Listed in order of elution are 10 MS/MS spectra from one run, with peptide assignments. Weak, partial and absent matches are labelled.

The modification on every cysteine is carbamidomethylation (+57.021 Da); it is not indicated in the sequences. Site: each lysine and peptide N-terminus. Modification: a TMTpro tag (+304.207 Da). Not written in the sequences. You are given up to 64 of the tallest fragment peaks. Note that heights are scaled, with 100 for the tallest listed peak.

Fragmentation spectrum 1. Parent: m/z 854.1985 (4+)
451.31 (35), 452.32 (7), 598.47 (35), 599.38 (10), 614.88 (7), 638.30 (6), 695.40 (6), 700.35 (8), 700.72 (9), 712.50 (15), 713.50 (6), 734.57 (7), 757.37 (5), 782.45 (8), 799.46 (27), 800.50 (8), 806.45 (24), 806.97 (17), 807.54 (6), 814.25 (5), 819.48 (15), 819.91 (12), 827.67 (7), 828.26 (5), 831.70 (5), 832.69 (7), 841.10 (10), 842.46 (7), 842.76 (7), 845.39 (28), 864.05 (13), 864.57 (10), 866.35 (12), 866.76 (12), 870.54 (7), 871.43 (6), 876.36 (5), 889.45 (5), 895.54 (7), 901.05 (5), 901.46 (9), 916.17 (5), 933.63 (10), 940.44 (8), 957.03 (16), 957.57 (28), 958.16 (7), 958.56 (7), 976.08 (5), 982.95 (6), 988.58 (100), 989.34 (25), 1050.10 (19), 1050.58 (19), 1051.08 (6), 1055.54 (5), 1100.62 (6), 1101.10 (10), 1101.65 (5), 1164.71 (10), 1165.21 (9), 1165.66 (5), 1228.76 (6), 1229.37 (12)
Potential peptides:
* NFNKDGDLVDWWTQQSASNFK picked at isotope +1, likely
* N[Deamidated]FNKDGDLVDWWTQQSASNFK, long shot
Either deamidation, or the instrument picked a heavier isotope.
Fragment assignments (top candidate):
mz,ion
451.31,y1
598.47,y2
957.57,y6
799.46,y4
806.45,b9++
1050.10,b12++
957.03,b11++
712.50,y3
864.05,b10++
1164.71,b14++
599.38,y2 13C
901.46,y12++
700.35,b7++
782.45,y4-NH3
800.50,y4 13C
870.54,y5
452.32,y1 13C
695.40,y3-NH3
1100.62,b13++
713.50,y3 13C
1228.76,b15++

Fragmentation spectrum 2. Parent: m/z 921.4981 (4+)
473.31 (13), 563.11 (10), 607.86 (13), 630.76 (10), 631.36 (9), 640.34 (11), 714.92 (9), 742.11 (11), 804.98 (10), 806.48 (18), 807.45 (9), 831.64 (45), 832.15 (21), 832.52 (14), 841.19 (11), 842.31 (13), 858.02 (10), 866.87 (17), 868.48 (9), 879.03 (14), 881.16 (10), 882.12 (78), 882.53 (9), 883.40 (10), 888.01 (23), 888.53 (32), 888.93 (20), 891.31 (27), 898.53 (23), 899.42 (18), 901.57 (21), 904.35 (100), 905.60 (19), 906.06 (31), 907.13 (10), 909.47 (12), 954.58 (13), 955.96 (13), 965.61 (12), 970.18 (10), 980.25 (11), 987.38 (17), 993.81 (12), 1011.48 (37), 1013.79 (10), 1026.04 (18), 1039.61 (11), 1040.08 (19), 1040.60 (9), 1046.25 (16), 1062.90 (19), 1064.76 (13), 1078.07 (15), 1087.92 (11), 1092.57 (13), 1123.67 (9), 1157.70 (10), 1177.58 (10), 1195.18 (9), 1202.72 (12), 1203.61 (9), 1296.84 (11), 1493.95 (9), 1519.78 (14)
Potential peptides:
* EN[Deamidated]FLHM[Oxidation]SVQSDDALLGNPVNFTVILKR, toss-up
* ENFLHM[Oxidation]SVQ[Deamidated]SDDALLGNPVNFTVILKR, long shot
These differ only in where the modification sits.
Fragment assignments (top candidate):
mz,ion
831.64,y12++
1011.48,b15++
888.53,y13++
898.53,b13++
1040.08,b16++
1202.72,y19++
640.34,b8++
980.25,y15++
1195.18,b19++

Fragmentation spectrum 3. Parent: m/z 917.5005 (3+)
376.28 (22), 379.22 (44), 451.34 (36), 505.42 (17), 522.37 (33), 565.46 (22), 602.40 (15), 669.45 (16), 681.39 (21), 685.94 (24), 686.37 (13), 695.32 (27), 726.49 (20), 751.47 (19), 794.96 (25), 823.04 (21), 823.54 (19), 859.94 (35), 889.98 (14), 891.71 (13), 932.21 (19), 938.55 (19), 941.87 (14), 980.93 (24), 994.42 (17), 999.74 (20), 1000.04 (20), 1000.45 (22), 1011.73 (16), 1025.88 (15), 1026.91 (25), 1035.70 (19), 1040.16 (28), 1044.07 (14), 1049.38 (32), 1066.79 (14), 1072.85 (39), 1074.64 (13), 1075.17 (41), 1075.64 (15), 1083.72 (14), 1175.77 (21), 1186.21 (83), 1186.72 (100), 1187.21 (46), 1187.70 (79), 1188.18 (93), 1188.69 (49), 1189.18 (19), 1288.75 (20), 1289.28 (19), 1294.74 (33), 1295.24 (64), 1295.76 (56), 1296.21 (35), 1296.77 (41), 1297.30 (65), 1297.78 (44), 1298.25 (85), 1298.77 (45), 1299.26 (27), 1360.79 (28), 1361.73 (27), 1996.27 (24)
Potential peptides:
* APECPAGFVRPPLIIFSVDGFR picked at isotope +1, toss-up
Fragment assignments:
mz,ion
1186.21,b19++
379.22,y3
1360.79,y12
1361.73,y12 13C
695.32,b10++
376.28,b1
1035.70,b16++
994.42,y18++
602.40,b3
1074.64,y19++

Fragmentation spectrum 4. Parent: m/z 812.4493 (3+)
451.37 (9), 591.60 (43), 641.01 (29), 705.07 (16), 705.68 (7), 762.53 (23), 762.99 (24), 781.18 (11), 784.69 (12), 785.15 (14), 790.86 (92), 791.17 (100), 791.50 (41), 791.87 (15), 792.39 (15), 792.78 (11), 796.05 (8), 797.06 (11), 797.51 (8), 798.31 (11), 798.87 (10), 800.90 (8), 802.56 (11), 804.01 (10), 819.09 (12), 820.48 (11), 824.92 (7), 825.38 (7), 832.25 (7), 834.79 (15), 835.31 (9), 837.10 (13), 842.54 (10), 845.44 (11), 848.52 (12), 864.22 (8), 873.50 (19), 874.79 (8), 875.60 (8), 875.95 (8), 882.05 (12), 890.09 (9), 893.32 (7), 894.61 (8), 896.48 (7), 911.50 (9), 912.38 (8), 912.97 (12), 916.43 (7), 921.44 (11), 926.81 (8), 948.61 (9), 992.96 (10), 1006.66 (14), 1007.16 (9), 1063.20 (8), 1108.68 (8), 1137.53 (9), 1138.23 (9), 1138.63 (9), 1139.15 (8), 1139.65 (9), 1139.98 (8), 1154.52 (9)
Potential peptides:
* KAFLLVQDIMEDTM[Oxidation]R picked at isotope +1, very likely
* KAFLLVQDIM[Oxidation]EDTMR picked at isotope +1, long shot
These differ only in where the modification sits.
Fragment assignments (top candidate):
mz,ion
591.60,b5++
791.50,b2-NH3
641.01,b6++
762.53,b8++
705.07,b7++
1006.66,b12++
819.09,b9++
1154.52,y9
911.50,y7
893.32,y7-H2O

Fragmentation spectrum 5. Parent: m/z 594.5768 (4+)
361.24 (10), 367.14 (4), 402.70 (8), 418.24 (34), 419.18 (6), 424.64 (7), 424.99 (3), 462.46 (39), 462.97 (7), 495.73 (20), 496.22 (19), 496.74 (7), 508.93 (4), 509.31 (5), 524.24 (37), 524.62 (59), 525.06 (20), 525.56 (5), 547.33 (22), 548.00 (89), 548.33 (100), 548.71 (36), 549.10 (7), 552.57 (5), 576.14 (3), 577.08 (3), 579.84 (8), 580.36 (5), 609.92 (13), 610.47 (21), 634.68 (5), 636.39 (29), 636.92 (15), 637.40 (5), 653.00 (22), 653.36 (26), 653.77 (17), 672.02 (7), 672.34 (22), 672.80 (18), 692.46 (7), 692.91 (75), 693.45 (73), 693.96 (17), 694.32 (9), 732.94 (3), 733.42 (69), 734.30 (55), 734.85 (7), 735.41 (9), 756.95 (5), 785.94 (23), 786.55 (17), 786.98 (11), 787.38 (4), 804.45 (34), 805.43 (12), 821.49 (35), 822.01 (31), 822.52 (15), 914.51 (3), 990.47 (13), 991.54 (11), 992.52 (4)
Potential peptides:
* KYEELLWAWEGWR picked at isotope +1, near certain
Fragment assignments:
mz,ion
692.91,b6++
733.42,y5
821.49,b8++
418.24,y3
804.45,y6
636.39,b5++
785.94,b7++
547.33,y4
495.73,y7++
990.47,y7
805.43,y6 13C
361.24,y2
579.84,b4++
402.70,y6++
419.18,y3 13C
552.57,y8++
914.51,b9++

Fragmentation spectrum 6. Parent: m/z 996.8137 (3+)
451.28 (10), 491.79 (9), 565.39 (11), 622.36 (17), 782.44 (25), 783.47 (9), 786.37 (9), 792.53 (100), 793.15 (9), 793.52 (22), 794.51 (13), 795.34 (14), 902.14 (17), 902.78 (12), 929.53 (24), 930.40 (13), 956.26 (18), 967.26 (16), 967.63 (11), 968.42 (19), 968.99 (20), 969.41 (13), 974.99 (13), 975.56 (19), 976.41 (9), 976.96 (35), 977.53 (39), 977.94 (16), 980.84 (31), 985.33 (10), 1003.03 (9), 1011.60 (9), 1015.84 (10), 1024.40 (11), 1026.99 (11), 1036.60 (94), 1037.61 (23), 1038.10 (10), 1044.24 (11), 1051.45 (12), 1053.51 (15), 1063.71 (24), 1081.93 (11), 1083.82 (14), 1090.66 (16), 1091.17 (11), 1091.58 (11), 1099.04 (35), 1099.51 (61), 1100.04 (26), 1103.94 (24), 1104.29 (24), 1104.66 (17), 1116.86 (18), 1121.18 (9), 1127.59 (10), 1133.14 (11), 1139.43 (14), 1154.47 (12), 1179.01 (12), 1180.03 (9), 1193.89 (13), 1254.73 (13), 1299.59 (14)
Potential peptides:
* M[Oxidation]LNIPFPCNFDDFQFCGNK, very likely
Fragment assignments:
mz,ion
792.53,b4
1036.60,b6
1099.04,y15++
976.96,y13++
782.44,y4
1104.29,b15++
929.53,y5
1037.61,b6 13C
622.36,y3
930.40,y5 13C
565.39,y2 or b2
451.28,y1
783.47,y4 13C

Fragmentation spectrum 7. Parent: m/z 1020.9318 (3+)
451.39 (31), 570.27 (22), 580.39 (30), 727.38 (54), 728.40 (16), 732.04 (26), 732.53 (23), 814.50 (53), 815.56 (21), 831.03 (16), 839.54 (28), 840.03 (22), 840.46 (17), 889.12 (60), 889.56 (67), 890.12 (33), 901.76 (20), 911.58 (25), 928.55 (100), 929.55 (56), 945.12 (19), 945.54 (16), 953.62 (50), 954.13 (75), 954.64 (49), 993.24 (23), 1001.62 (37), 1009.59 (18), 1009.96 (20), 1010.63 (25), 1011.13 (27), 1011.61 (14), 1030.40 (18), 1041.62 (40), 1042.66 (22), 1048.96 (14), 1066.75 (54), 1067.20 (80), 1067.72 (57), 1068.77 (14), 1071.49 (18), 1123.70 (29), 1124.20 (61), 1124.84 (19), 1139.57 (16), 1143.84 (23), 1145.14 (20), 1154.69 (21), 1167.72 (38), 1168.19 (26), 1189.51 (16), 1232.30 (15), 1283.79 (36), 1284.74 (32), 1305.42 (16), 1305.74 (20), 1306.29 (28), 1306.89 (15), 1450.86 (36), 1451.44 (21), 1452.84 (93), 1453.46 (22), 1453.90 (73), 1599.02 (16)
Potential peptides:
* LIKEELQSQVELLNSFEK picked at isotope +1, toss-up
* LIKEELQSQ[Deamidated]VELLNSFEK, long shot
* LIKEELQ[Deamidated]SQVELLNSFEK, long shot
Fragment assignments (top candidate):
mz,ion
928.55,y5
889.12,b10++
929.55,y5 13C
727.38,y3
1066.75,b13++
814.50,y4
953.62,b11++
1041.62,y6
1283.79,y8
1284.74,y8 13C
451.39,y1
580.39,y2
1123.70,b14++
839.54,b9++
732.04,b7++
1042.66,y6 13C
815.56,y4 13C
1154.69,y7
728.40,y3 13C
1305.42,b17++
1048.96,y15++

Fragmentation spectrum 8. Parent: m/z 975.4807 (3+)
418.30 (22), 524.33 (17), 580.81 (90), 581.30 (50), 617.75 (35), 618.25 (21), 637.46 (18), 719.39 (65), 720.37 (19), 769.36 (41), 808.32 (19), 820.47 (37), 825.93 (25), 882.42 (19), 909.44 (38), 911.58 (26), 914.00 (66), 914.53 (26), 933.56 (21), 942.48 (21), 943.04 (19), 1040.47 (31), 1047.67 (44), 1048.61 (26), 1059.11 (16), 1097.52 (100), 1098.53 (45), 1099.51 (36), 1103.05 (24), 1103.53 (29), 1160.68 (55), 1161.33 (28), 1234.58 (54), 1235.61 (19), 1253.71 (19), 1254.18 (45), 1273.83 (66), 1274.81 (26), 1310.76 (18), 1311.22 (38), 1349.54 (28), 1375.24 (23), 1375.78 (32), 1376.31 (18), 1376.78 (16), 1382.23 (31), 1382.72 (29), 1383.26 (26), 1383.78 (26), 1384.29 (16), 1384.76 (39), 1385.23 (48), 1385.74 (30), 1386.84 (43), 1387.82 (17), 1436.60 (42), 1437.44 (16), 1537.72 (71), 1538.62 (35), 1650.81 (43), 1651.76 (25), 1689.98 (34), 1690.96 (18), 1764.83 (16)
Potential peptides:
* LWDTLNLIITSDHGMTQCSEER picked at isotope +1, very likely
Fragment assignments:
mz,ion
1097.52,y9
1537.72,y13
1273.83,b8
914.00,b13++
1160.68,b7 or y20++
1234.58,y10
1098.53,y9 13C
1047.67,b6
1650.81,y14
1386.84,b9
1436.60,y12
769.36,y13++
909.44,y7
820.47,b4
1538.62,y13 13C
1689.98,b12
1040.47,y8
1349.54,y11
1048.61,b6 13C
1274.81,b8 13C
825.93,y14++
1651.76,y14 13C
1103.05,y19++
1375.24,b21++
418.30,b1
933.56,b5
942.48,b14++
1235.61,y10 13C
808.32,y6
1253.71,y21++
882.42,y15++
1310.76,b20++
1690.96,b12 13C
637.46,b8++
524.33,b6++
1387.82,b9 13C
1437.44,y12 13C

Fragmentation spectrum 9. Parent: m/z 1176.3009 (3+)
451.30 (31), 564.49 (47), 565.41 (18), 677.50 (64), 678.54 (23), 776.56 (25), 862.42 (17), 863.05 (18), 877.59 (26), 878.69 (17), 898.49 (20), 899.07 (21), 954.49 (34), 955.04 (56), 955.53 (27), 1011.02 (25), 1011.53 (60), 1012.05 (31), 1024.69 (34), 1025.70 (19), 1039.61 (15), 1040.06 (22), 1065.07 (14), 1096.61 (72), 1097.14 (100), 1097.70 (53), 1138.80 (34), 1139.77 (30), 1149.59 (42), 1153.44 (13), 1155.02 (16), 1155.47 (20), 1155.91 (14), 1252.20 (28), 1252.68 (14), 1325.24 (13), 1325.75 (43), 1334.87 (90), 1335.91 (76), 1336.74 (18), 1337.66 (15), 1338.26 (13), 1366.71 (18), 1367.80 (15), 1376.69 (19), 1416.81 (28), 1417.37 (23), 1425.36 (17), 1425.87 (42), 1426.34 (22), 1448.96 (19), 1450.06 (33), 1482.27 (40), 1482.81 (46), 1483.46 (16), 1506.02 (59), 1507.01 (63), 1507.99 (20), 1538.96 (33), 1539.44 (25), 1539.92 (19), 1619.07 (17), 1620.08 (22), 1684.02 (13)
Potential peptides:
* ENFLHM[Oxidation]SVQ[Deamidated]SDDALLGNPVNFTVILK, toss-up
* EN[Deamidated]FLHM[Oxidation]SVQSDDALLGNPVNFTVILK, toss-up
These differ only in where the modification sits.
Fragment assignments (top candidate):
mz,ion
1097.14,b17++
1334.87,y9
1335.91,y9 13C
677.50,y3
1507.01,y11 13C
1011.53,b15++
1506.02,y11
955.04,b14++
564.49,y2
1325.75,b21++
1425.87,b23++
1482.27,b24++
1138.80,y7
1024.69,y6
1538.96,b25++
451.30,y1
1139.77,y7 13C
1416.81,y23++ or b23-H2O++
1252.20,b20++
877.59,y5
776.56,y4
678.54,y3 13C
1040.06,b16++
898.49,b13++
1448.96,y10
1025.70,y6 13C
863.05,b12++
565.41,y2 13C
1619.07,y12
878.69,y5 13C

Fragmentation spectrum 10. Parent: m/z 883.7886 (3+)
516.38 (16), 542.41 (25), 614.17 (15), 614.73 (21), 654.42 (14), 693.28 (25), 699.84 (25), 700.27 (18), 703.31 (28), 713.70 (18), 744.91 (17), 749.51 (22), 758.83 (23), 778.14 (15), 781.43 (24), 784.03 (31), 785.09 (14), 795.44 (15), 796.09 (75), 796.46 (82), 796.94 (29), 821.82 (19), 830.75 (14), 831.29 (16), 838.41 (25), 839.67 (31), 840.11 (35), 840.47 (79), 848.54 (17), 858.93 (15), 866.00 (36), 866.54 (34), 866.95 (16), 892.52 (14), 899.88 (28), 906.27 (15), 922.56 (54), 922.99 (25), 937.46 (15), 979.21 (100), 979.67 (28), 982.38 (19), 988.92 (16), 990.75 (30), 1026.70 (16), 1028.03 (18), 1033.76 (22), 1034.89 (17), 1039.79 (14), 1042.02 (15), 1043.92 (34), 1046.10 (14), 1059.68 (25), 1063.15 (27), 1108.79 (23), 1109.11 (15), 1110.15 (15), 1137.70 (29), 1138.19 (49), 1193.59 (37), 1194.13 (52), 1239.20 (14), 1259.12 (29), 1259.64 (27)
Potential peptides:
* ELYVQGGGDCPEM[Oxidation]SIGAIK picked at isotope +1, long shot
Fragment assignments:
mz,ion
979.21,b15++
796.46,b12-H2O++
922.56,b14++
713.70,y10++
937.46,b5
892.52,y6
1039.79,y7

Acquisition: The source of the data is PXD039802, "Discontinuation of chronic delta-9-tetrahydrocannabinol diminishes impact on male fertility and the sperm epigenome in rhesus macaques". Sample organism: Macaca mulatta. Enzyme: trypsin. Data were collected on Orbitrap Fusion. Low-resolution MS/MS; allow 0.5 m/z on fragment masses.